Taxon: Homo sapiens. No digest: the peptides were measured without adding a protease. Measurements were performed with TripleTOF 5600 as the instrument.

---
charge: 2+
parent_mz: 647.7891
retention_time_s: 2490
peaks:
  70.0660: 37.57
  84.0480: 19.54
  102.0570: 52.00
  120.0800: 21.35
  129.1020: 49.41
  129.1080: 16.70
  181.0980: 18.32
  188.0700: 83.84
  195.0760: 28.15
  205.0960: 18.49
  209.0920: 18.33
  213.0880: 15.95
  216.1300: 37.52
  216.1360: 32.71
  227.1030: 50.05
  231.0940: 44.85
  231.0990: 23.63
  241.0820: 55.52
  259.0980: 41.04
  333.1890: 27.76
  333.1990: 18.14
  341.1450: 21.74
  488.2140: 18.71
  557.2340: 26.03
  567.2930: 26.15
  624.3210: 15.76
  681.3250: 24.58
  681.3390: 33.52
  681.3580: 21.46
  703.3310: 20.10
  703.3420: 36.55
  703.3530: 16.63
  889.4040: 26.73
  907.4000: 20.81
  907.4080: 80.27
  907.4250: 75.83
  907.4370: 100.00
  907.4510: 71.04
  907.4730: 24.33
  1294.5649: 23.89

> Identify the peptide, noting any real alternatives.
EEEPEGGFSKW
Certainty: near certain
Other candidates: none

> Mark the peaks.
70.0660 (P immonium); 120.0800 (F immonium); 205.0960 (y1); 231.0990 (a2); 241.0820 (b2-H2O); 333.1890 (y2); 341.1450 (PEGG internal); 488.2140 (PEGGF internal); 567.2930 (y4); 624.3210 (y5); 681.3390 (y6); 889.4040 (y8-H2O); 907.4250 (y8)

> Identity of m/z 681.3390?
mz=681.3390; ion=y6; description=the last 6 residues (GGFSKW), charge 1+

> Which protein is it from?
Liprin-beta-2 (PPFIBP2, Q8ND30), residues 332 to 342.

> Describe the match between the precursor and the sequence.
Using the theoretical m/z of 647.7829, one obtains an error of +9.5 ppm.

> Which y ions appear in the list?
y1, y2, y4, y5, y6 and y8.